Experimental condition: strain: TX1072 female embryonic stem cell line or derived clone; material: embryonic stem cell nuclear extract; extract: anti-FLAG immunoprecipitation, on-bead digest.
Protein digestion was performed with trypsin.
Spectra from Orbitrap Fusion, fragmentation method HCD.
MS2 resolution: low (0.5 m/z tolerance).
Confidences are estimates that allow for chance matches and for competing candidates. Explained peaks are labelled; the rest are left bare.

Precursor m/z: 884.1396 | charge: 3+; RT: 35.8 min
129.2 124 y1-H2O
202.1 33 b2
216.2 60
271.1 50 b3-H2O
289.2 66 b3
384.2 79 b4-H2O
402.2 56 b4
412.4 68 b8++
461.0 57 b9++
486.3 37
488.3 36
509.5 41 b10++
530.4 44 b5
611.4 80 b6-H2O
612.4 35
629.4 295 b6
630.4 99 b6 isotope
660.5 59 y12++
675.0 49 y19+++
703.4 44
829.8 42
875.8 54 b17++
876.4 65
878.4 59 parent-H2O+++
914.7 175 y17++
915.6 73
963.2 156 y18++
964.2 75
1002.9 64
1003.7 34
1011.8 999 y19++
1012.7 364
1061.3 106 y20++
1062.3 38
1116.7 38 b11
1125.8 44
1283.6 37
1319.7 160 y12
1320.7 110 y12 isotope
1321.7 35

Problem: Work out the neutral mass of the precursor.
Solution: The value is 2649.397 Da, the product of (m/z − 1.00728) and 3.

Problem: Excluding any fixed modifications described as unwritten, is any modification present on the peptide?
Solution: None.

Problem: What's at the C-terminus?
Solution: K, lysine.

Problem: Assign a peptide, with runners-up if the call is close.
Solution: SNSLKVPPPPVSKPSFSQHSLASMK (confidence 99%)

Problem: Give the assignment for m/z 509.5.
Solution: m/z 509.5 is identified as b10++, representing the first 10 residues (SNSLKVPPPP), charge 2+.

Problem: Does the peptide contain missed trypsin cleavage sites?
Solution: 1, after K5.